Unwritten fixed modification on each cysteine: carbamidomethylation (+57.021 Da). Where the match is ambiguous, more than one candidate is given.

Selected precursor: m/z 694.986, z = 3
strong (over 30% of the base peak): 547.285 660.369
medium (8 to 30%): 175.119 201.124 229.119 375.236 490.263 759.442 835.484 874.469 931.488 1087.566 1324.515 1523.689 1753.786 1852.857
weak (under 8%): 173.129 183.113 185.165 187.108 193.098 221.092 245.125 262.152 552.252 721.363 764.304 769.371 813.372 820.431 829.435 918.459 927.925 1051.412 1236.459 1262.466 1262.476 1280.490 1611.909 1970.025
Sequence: VEVETPEENTGDVIGDLSR and an aluminium ion in place of three protons (+23.958 Da), position not fixed by the fragments 0.90
Neutral mass: 2081.936 Da
Fragment annotation: 175.119 = y1 | 262.152 = y2 | 375.236 = y3 | 490.263 = y4 | 547.285 = y5 | 660.369 = y6 | 759.442 = y7 | 874.469 = y8 | 931.488 = y9 | 927.925 = y17^2 | 229.119 = b2 | 1051.412 = b9 | 1324.515 = b12 | 245.125 = y2-NH3 | 201.124 = a2

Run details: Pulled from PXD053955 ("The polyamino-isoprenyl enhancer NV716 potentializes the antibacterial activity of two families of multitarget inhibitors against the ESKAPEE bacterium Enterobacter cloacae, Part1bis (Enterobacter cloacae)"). Derived from Enterobacter cloacae. Digested with trypsin. Instrument of acquisition: Q Exactive Plus. Where isotope peaks gave a fragment's charge, it was converted to its singly charged m/z.